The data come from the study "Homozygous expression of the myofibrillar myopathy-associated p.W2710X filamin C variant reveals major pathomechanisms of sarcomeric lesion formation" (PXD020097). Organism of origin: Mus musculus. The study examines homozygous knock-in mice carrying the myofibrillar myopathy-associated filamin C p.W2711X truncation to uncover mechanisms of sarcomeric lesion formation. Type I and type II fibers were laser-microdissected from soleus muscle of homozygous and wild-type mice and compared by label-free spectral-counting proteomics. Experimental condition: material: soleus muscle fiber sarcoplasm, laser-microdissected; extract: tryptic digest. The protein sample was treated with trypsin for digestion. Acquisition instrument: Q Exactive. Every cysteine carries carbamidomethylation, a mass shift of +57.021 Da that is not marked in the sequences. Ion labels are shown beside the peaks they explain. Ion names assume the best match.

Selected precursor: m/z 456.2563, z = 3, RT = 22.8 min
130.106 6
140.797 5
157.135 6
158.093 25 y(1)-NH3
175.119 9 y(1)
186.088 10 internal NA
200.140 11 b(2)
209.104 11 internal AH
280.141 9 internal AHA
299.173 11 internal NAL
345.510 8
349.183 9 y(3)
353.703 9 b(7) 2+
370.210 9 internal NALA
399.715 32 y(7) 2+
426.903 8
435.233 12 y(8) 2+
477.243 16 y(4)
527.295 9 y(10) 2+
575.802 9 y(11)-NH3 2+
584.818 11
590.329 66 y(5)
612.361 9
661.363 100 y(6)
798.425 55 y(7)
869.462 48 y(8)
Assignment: AKNALAHALQSSR
Confidence in the match: confident, 99%
Share of listed intensity explained: 90% | Neutral mass: 1365.747 Da | Order taken from the database: A1-K2, A4-L5